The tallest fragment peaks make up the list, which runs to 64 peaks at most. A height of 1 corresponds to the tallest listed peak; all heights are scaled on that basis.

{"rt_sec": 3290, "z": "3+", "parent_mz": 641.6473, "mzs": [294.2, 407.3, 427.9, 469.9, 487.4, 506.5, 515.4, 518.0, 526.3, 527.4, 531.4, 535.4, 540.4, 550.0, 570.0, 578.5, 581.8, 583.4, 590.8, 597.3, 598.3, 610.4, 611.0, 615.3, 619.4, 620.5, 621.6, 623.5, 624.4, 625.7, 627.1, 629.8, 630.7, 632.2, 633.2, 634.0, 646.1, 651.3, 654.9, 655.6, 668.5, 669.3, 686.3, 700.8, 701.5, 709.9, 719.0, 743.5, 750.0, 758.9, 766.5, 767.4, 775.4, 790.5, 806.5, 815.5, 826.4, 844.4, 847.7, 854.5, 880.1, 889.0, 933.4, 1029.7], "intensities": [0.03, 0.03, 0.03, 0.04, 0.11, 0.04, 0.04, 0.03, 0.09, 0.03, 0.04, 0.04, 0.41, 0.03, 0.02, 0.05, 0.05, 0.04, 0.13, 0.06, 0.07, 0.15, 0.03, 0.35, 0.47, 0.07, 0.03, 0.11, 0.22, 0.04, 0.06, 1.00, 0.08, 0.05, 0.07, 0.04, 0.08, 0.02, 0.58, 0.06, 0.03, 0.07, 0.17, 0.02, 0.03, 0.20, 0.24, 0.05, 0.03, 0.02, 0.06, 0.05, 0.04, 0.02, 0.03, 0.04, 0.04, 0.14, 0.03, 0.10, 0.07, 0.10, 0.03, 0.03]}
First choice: GDNSLQAGTPQSFNVLM[+15.9949]K
Estimated confidence: very strong, 99%
Chemical formula: C81H131N23O29S
Calculated mass: 1921.9204 Da
Precursor mass error: -0.2 ppm
Intensity explained: 51%
Backbone bonds with an ion: 10 of 17
Observed mass: 1921.920 Da
Order taken from the database: G1-S4, P10-Q11, S12-V15
Peak labels: 294.2: y2, 407.3: y3, 854.5: y7, 540.4: y9^2, 590.8: y10^2, 619.4: y11^2, 654.9: y12^2, 719.0: y13^2, 775.4: y14^2, 487.4: b5, 615.3: b6, 686.3: b7, 844.4: b9, 758.9: b15^2, 889.0: b17^2, 610.4: y11-H2O^2, 598.3: b6-NH3, 669.3: b7-NH3, 826.4: b9-H2O, 526.3: b11-H2O^2

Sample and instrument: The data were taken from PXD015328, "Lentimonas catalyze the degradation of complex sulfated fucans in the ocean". The study examines how the marine verrucomicrobium Lentimonas sp. CC4 degrades complex sulfated fucans from brown algae using a large plasmid carrying many glycoside hydrolases and sulfatases. Proteomes were compared across cultures grown in minimal medium on different carbon sources (iota-carrageenan, galactose, fucose, and sulfated fucans from two algae), in triplicate. Sample details: organism: Lentimonas sp; material: cells; extract: soluble proteins, in-gel tryptic digest. Proteolysis was carried out with trypsin. Spectra from LTQ Orbitrap, fragmentation method CID. Low-resolution MS/MS; allow 0.5 m/z on fragment masses.